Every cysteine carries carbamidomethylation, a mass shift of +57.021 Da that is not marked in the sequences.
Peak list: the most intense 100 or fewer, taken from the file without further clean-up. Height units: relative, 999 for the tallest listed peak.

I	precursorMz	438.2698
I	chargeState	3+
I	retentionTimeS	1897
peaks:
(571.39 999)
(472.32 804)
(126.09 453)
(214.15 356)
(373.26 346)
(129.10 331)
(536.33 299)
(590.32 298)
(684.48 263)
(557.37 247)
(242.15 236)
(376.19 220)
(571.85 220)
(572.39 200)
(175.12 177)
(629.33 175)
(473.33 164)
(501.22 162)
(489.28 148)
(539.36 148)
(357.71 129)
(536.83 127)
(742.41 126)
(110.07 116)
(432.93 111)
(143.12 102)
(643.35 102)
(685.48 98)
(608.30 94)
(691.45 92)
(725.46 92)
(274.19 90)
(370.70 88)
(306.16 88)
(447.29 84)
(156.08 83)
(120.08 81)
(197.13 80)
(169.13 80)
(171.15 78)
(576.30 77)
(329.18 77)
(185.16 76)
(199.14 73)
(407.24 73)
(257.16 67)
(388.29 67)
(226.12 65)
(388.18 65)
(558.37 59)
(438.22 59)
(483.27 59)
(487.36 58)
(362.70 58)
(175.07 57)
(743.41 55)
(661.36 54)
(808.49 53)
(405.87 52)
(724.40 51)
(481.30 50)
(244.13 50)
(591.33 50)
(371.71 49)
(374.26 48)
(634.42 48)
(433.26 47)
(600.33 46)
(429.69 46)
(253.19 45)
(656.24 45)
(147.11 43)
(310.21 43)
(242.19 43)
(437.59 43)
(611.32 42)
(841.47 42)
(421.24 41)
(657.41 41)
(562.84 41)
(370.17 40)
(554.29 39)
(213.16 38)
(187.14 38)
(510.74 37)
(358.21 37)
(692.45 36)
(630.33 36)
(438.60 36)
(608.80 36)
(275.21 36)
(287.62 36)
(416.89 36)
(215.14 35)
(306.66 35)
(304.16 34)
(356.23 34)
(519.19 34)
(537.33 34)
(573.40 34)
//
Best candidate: [Acetyl]-KASGDKIVVVVR - almost certain
Theoretical neutral mass: 1311.7874 Da; Mass error: +0.1 ppm; Bond coverage: 9 of 11; Source protein: Syntenin-2 (SDCBP2, Q9H190); Residues: 174-185; Observed mass: 1311.788 Da; Stretches of unproven order: G4-K6
Peaks accounted for: 175.12 y1 +R, 274.19 y2 +V, 373.26 y3 +V, 472.32 y4 +V, 571.39 y5 +V, 684.48 y6 +I, 536.33 y10^2, 571.85 y11^2 +A, 242.15 b2 +[Acetyl]-KA, 329.18 b3 +S, 629.33 b6 +GDK, 742.41 b7 +I, 841.47 b8 +V, 421.24 b8^2, 257.16 y2-17, 356.23 y3-17, 611.32 b6-18, 306.16 b6-18^2, 724.40 b7-18, 362.70 b7-18^2, 143.12 a1, 214.15 a2, 171.15 int VV-28, 185.16 int IV-28, 199.14 int VV, 213.16 int IV, 242.19 int KI, 244.13 int DK, 388.18 int SGDK, 306.66 b6-18^2 isotope, 374.26 y3 isotope, 473.33 y4 isotope, 536.83 y10^2 isotope, 537.33 y10^2 2nd isotope, 572.39 y5 isotope, 573.40 y5 2nd isotope, 630.33 b6 isotope, 685.48 y6 isotope, 743.41 b7 isotope

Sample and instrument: Species of origin: Homo sapiens. Digest: trypsin. Peptide fragmentation: HCD.